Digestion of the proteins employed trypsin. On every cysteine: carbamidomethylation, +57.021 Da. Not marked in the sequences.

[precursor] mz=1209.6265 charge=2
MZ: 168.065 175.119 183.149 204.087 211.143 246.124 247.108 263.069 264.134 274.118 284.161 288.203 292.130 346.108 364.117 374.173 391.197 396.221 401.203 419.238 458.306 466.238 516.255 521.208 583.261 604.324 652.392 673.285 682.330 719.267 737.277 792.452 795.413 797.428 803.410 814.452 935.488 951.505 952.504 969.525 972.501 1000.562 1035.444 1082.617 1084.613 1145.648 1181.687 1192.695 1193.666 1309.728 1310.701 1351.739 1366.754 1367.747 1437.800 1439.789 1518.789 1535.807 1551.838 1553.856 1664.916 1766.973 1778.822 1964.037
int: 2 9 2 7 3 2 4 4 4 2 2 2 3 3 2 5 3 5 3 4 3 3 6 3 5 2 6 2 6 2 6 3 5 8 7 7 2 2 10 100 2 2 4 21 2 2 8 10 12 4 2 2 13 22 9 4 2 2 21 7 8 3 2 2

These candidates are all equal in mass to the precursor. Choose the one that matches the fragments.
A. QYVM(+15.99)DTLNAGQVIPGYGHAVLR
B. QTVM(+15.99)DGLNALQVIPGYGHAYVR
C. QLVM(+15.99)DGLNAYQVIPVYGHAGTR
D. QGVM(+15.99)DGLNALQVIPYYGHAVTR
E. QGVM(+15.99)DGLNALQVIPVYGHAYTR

The peptide is QYVM(+15.99)DTLNAGQVIPGYGHAVLR (A). The b and y ion matches total 14 for A, 1 for B, 1 for C, 2 for D and 2 for E.

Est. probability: 90%
Fragment assignments: y1+ (175.119), y2+ (288.203), y4+ (458.306), y6+ (652.392), y9+ (969.525), y10+ (1082.617), y11+ (1181.687), y12+ (1309.728), y13+ (1366.754), y14+ (1437.800), y15+ (1551.838), y16+ (1664.916), b2+ (292.130), b3+ (391.197), y9-NH3+ (952.504), y19-CH4SO+ (1964.037), b2-H2O+ (274.118), b3-NH3+ (374.173), b4-NH3+ (521.208), b6-NH3+ (737.277), b9-NH3+ (1035.444), a2+ (264.134), int(IP-CO) (183.149), int(IP) (211.143), int(M(+15.99)D) (263.069), int(M(+15.99)DT-H2O) (346.108), int(M(+15.99)DT) (364.117), int(PGYGHA) (583.261), y13+ 13C (1367.747)